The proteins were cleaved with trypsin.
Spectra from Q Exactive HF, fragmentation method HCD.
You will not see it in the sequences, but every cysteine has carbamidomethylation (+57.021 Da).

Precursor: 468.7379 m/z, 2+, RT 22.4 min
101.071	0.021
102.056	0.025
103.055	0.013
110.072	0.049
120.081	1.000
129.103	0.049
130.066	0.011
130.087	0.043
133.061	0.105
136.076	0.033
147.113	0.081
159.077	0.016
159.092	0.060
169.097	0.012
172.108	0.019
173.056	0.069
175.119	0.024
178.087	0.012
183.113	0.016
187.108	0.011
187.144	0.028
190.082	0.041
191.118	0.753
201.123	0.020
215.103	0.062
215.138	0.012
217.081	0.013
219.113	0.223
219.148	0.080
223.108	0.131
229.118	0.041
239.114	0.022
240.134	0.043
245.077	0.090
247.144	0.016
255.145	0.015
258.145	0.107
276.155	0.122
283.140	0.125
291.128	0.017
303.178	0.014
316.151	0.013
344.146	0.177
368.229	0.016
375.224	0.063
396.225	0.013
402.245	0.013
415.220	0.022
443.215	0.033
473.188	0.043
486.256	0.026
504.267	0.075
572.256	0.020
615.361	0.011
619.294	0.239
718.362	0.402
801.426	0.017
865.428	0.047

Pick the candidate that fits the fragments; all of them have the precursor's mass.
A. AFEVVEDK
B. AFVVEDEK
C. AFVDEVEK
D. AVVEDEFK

C, which is AFVDEVEK. Count the b and y ions that match: 4 for A, 6 for B, 8 for C and 2 for D.

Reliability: near certain
Annotated peaks:
147.113 → y1
276.155 → y2
375.224 → y3
504.267 → y4
619.294 → y5
718.362 → y6
865.428 → y7
219.113 → b2
129.103 → y1-H2O
130.087 → y1-NH3
258.145 → y2-H2O
486.256 → y4-H2O
191.118 → a2
187.108 → int(VD-CO)
201.123 → int(EV-CO)
215.103 → int(VD)
217.081 → int(DE-CO)
219.148 → int(FV-CO)
229.118 → int(EV)
245.077 → int(DE)
247.144 → int(FV)
344.146 → int(VDE)
443.215 → int(VDEV)
473.188 → int(DEVE)
102.056 → imm(E)
120.081 → imm(F)